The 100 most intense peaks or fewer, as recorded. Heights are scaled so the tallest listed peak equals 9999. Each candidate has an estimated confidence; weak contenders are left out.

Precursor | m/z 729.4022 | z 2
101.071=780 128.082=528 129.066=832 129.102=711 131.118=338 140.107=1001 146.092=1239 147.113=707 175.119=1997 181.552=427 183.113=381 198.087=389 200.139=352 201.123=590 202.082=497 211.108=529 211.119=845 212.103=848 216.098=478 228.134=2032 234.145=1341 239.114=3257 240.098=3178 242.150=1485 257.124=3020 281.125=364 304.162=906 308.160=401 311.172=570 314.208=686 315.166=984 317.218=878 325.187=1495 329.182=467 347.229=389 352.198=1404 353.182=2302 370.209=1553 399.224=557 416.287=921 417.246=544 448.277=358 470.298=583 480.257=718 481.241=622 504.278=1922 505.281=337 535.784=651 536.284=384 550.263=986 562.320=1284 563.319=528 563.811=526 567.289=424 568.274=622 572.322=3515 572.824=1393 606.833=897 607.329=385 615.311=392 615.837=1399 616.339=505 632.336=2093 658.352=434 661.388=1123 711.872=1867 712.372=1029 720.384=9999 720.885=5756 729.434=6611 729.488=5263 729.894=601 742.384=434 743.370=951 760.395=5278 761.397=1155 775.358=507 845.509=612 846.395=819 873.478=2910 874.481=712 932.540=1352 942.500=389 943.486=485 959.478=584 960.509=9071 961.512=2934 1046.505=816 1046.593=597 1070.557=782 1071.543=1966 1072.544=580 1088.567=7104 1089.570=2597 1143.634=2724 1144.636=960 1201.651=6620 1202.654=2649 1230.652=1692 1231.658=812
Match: INSPNSK(+56.03)VNTLSK, probability 0.90
Share of listed intensity explained: 17%
Backbone bonds with an ion: 11 of 12
Species: Homo sapiens
Order not shown by the fragments: I1-N2
Identified fragments:
129.102 y1-H2O
147.113 y1
200.139 a2
211.108 b2-NH3
228.134 b2
234.145 y2
311.172 internal-NTL-H2O
315.166 b3
329.182 internal-NTL
347.229 y3
448.277 y4
562.320 y5
563.319 y5 13C
563.811 y10-NH3^2+
572.322 y10^2+
572.824 y10^2+ 13C
606.833 y11-H2O^2+
607.329 y11-H2O^2+ 13C
615.837 y11^2+
616.339 y11^2+ 13C
661.388 y6
845.509 y7
932.540 y8
1046.593 y9
1143.634 y10
1144.636 y10 13C

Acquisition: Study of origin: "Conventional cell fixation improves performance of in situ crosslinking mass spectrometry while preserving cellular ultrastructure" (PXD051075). The study covers Escherichia coli and Homo sapiens. Recorded for this sample: strain: A549; material: cells; treatment: no fixation; dose: 1 mM labeling reagent; time: 30 min labeling; medium: Ham's F-12K with 10% FBS. Cleavage enzyme: trypsin. Spectra from Orbitrap Eclipse, fragmentation method HCD.